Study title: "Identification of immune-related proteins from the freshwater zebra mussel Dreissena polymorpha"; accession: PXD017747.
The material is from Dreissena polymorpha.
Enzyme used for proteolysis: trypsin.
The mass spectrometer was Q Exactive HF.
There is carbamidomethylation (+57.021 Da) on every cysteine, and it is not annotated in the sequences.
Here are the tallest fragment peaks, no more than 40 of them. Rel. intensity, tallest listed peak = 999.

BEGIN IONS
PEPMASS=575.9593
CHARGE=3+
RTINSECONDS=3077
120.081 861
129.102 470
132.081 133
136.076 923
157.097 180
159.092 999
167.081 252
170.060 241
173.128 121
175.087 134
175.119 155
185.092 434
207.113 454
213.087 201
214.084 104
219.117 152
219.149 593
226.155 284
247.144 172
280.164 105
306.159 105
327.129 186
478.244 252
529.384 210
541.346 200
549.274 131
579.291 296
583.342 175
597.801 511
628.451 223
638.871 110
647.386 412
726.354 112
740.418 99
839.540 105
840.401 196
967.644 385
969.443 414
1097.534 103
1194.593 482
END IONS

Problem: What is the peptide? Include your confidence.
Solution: YAPSIPKENFTAMTR (confidence 99%)

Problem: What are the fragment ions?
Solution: 136.076 is immonium Y | 120.081 is immonium F | 597.801 is y10++ | 1194.593 is y10 | 207.113 is a2 | 185.092 is internal-PS | 969.443 is y8 | 579.291 is y5 | 226.155 is internal-PK | 478.244 is y4 | 167.081 is internal-PS-H2O | 840.401 is y7 | 157.097 is internal-PS-CO | 175.119 is y1 | 549.274 is y9++ | 726.354 is y6 | 1097.534 is y9

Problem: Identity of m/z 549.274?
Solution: The peak at m/z 549.274 is y9++: the last 9 residues (KENFTAMTR), charge 2+.

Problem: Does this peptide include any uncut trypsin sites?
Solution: 1 in total, after K7.

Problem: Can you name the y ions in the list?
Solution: y1, y4, y5, y6, y7, y8, y9 and y10.